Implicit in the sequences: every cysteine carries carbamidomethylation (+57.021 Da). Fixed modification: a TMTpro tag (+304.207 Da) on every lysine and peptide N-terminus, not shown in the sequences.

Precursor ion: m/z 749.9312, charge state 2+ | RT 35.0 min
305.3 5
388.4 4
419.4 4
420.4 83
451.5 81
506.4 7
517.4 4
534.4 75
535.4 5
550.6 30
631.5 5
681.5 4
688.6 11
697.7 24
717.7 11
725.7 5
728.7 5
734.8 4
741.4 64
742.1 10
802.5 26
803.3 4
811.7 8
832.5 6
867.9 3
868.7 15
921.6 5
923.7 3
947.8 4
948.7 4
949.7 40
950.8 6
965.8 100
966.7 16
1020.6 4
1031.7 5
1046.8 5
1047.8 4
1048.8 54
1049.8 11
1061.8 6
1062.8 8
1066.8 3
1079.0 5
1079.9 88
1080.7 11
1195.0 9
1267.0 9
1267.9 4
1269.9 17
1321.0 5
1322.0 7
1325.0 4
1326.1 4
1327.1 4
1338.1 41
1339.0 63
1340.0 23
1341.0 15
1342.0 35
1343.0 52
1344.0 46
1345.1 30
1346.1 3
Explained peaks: [(451.5, "y1"), (550.6, "y2"), (697.7, "y3"), (811.7, "y4"), (868.7, "y5"), (965.8, "y6"), (1079.9, "y7"), (420.4, "b1"), (534.4, "b2"), (631.5, "b3"), (688.6, "b4"), (802.5, "b5"), (949.7, "b6"), (1048.8, "b7"), (947.8, "y6-H2O"), (948.7, "y6-NH3"), (1061.8, "y7-H2O"), (1062.8, "y7-NH3"), (517.4, "b2-NH3"), (1031.7, "b7-NH3"), (506.4, "a2"), (921.6, "a6"), (741.4, "precursor-H2O(2+)"), (535.4, "b2 iso1"), (950.8, "b6 iso1"), (966.7, "y6 iso1"), (1049.8, "b7 iso1"), (1080.7, "y7 iso1")]
Possible peptides:
1) DNPGNFVK [near certain]
Modifications: only the fixed ones; Molecular formula: C55[13C]14H109N13[15N]4O19; Mass error: +2.8 ppm; Explained intensity: 63%; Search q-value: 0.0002; From protein: TRAF family member-associated NF-kappa-B activator (TANK, Q92844); Observed mass: 1497.848 Da

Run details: Taxonomy: Homo sapiens. The sample: strain: Ramos; material: cells. Protease: trypsin. The fragmentation method was CID. Fragment masses are of low resolution, good to about 0.5 m/z.